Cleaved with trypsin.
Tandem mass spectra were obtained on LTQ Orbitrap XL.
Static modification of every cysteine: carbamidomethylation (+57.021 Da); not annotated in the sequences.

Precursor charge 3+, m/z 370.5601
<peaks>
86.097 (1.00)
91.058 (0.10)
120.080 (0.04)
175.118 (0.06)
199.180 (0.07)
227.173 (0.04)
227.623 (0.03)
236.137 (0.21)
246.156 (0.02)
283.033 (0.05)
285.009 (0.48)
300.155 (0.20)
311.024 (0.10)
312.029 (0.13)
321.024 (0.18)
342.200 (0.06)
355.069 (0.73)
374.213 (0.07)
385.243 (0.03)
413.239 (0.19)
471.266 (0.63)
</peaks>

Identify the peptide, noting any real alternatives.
{"ILDALLPQAR": "high"}

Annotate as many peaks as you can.
  175.118 y(1)
  246.156 y(2)
  374.213 y(3)
  471.266 y(4)
  236.137 y(4)^2+
  227.173 b(2)
  342.200 b(3)
  413.239 b(4)
  227.623 y(4)-NH3^2+
  199.180 a(2)
  385.243 a(4)
  300.155 LDA internal
  86.097 immonium L/I

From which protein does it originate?
ATP-dependent protease ATPase subunit HslU (hslU, Q88D27), residues 130 to 139.